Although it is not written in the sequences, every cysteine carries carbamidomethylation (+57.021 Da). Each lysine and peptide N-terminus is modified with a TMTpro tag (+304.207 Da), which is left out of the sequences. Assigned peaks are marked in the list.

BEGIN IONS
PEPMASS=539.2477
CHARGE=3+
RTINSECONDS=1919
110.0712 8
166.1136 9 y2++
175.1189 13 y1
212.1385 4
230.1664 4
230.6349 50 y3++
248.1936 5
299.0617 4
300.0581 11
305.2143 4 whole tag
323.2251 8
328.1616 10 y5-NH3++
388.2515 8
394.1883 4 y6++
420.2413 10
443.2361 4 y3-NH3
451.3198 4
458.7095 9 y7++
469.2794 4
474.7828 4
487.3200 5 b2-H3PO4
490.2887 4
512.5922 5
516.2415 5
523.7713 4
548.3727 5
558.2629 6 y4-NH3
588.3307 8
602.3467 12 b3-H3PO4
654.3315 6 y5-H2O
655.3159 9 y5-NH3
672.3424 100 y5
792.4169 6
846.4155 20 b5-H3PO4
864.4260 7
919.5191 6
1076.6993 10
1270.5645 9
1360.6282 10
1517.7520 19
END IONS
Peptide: T(ph)VDEDPDERR
ID confidence: 0.99
PTMs: phosphorylation on T1
Chemical formula: C56[13C]7H104N17[15N]2O28P
Precursor mass error: +0.1 ppm
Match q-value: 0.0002
Observed mass: 1614.721 Da

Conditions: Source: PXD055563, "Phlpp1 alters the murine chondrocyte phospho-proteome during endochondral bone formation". Species: Mus musculus. Conditions of this sample: material: chondrocytes; extract: phosphopeptide enriched (Fe-NTA); fraction: 03. Protease: trypsin. The mass spectrometer was Orbitrap Fusion Lumos.